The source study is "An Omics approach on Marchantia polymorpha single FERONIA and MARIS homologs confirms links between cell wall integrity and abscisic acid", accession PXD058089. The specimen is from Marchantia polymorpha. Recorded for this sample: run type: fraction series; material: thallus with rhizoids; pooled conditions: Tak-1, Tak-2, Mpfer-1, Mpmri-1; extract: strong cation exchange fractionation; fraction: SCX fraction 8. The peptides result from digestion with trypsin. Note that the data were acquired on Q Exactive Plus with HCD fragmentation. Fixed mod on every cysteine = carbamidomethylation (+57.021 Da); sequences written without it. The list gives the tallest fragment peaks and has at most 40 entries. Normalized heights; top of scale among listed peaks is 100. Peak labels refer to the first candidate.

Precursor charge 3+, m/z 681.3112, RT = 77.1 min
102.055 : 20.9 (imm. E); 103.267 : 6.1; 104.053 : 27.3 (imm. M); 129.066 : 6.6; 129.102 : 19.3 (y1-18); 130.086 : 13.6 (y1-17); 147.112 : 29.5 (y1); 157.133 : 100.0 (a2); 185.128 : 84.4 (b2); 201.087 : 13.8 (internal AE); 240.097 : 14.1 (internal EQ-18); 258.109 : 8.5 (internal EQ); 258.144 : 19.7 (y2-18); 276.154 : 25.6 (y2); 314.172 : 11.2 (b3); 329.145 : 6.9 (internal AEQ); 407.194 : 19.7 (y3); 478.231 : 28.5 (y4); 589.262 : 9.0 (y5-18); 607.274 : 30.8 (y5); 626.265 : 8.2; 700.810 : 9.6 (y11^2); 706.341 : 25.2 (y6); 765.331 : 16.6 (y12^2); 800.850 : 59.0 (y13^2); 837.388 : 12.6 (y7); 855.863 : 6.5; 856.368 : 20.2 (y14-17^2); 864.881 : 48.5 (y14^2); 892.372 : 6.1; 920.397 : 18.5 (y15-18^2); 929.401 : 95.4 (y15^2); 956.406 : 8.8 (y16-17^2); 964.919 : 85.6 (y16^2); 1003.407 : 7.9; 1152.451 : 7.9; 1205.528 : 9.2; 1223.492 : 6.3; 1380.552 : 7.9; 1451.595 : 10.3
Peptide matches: {"LAEQAERYDEMVEAMEK": "99%"}
Monoisotopic mass: 2040.9132 Da | Precursor error: -0.7 ppm | Matched intensity: 91% | Bond coverage: 13 of 16 | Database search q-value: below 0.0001 | Taxon: Marchantia polymorpha | Measured neutral mass: 2040.912 Da